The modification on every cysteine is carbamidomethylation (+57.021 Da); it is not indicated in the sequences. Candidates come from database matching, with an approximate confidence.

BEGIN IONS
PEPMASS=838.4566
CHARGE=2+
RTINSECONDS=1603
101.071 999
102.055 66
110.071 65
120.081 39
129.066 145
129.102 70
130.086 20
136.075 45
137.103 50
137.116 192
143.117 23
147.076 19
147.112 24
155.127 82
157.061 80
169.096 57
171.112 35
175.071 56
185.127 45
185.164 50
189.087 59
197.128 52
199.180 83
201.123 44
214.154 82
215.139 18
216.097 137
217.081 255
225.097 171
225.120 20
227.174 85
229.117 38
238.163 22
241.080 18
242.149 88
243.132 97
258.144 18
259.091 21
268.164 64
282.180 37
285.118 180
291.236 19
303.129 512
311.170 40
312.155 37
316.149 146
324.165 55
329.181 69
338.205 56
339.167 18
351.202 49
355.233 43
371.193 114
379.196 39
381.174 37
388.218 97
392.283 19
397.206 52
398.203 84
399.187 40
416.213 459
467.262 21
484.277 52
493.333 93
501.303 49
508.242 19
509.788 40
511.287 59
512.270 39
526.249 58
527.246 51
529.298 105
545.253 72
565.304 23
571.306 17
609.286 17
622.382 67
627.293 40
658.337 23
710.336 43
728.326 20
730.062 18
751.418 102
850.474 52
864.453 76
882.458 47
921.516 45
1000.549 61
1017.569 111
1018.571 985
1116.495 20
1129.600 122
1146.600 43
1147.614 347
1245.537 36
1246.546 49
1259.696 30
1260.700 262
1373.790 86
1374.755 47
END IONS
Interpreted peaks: 155.127 (y1 +K[+8.0142]), 291.236 (y2 +K[+8.0142]), 392.283 (y3 +T), 493.333 (y4 +T), 622.382 (y5 +E), 751.418 (y6 +E), 850.474 (y7 +V), 921.516 (y8 +A), 1018.571 (y9 +P), 509.788 (y9²⁺), 1147.614 (y10 +E), 1260.700 (y11 +L), 1373.790 (y12 +L), 175.071 (b2 +SS), 303.129 (b3 +Q), 416.213 (b4 +L), 529.298 (b5 +L), 658.337 (b6 +E), 137.116 (y1-H2O), 1000.549 (y9-H2O), 1129.600 (y10-H2O), 565.304 (y10-H2O²⁺), 157.061 (b2-H2O), 285.118 (b3-H2O), 398.203 (b4-H2O), 399.187 (b4-NH3), 511.287 (b5-H2O), 512.270 (b5-NH3), 147.076 (a2), 388.218 (a4), 501.303 (a5), 143.117 (int AV-CO), 169.096 (int PA), 171.112 (int AV), 199.180 (int LL-CO), 201.123 (int VE-CO), 214.154 (int QL-CO), 215.139 (int LE-CO), 216.097 (int SQ), 227.174 (int LL), 229.117 (int VE), 238.163 (int TK[+8.0142]), 241.080 (int EE-H2O), 242.149 (int QL), 243.132 (int LE), 259.091 (int EE), 268.164 (int PAV), 311.170 (int SQL-H2O), 329.181 (int SQL), 355.233 (int QLL), 397.206 (int EPAV), 484.277 (int QLLE), 526.249 (int PAVEE), 627.293 (int PAVEET), 101.071 (imm Q), 102.055 (imm E)
Peptide: SSQLLEPAVEETTK[+8.0142]K[+8.0142] (0.99)
Elemental formula: C59[13C]12H122N14[15N]4O27
Theoretical neutral mass: 1674.9011 Da
Precursor error: -1.5 ppm
Explained intensity: 73%
Cleavages seen: 13 of 14
Protein: Protein ELYS (AHCTF1, Q8WYP5)
Location: 1846-1860
Neutral mass: 1674.899 Da

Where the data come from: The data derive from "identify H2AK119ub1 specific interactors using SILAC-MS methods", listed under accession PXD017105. Sample species: Homo sapiens. Sample details: strain: HEK293T; material: nuclear extract pull-down; extract: mononucleosome pull-down, in-gel digest; bait: H2AK119ub1 mononucleosome and unmodified H2A mononucleosome mixed. Proteolysis: trypsin. Fragmentation by HCD; spectra measured on Q Exactive.